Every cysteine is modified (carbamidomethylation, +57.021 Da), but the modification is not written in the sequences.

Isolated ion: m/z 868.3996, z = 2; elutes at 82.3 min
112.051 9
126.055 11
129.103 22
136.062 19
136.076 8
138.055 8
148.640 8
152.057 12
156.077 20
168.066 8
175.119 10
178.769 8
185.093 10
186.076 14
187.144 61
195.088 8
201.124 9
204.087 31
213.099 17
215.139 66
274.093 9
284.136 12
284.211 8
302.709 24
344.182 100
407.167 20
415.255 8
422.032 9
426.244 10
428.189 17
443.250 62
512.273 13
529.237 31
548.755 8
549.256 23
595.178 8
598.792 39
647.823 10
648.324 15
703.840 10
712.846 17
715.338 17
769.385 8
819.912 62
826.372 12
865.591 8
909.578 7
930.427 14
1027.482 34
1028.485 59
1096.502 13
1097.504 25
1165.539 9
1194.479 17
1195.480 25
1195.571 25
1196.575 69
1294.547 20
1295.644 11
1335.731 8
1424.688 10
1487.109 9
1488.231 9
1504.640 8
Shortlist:
  TLEVVS[+79.9663]PSQSVTGSAGH, probability 99%
Elemental formula: C69H115N20O30P
Calculated mass: 1734.7826 Da
Precursor error: +1.2 ppm
Intensity explained: 48%
Backbone bonds with an ion: 12 of 16
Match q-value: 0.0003
Source protein: Microtubule-associated protein 1B (MAP1B, P46821)
Protein positions: 1317-1333
Residues the ladder does not order: T1-L2, S8-Q9, S10-V11, G13-S14
Interpreted peaks: y1 = 156.077 | y2 = 213.099 | y3 = 284.136 | y5 = 428.189 | y6 = 529.237 | y8 = 715.338 | y10 = 930.427 | y11 = 1027.482 | y12 = 1194.479 | b2 = 215.139 | b3 = 344.182 | b4 = 443.250 | y2-H2O = 195.088 | y9-NH3 = 826.372 | y12-H3PO4 = 1096.502 | y12-H3PO4^2+ = 548.755 | y13-H3PO4 = 1195.571 | y14-H3PO4^2+ = 647.823 | y15-NH3 = 1504.640 | a2 = 187.144 | a4 = 415.255 | internal-PS = 185.093 | internal-VT = 201.124 | y14-H3PO4^2+ 13C = 648.324 | y12 13C = 1195.480

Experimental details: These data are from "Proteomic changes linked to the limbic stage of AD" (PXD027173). The specimen is from Homo sapiens. Recorded for this sample: material: brain tissue, hippocampal formation; clinical group: Alzheimer's disease (Braak stage III-IV); extract: Fe(III)-IMAC phosphopeptide enrichment. Cleaved with trypsin. Tandem mass spectra were obtained on Q Exactive HF by means of HCD fragmentation.